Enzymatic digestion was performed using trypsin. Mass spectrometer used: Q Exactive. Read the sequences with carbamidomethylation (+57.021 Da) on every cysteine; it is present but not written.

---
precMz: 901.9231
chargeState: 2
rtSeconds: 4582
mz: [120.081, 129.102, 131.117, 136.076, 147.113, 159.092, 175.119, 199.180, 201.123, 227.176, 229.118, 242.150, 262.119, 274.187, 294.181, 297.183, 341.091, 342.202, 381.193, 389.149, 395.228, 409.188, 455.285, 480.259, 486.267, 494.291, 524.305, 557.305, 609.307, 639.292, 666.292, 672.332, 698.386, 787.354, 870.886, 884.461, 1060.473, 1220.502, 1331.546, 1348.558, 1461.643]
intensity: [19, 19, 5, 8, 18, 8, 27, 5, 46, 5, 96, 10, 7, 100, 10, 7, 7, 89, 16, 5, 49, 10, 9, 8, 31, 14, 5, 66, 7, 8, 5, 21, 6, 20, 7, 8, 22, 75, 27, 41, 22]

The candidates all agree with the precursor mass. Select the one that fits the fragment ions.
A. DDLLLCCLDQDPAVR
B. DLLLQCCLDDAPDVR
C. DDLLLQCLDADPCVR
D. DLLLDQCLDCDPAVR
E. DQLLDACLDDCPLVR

The peptide is DLLLQCCLDDAPDVR (B).

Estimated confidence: very strong
Fragment ions: y1 175.119 | y2 274.187 | y4 486.267 | y5 557.305 | y6 672.332 | y7 787.354 | y9 1060.473 | y10 1220.502 | y11 1348.558 | y12 1461.643 | b2 229.118 | b3 342.202 | b4 455.285 | y11-NH3 1331.546 | a2 201.123 | int(LL-CO) 199.180 | int(LL) 227.176 | int(LQ) 242.150 | int(CLD) 389.149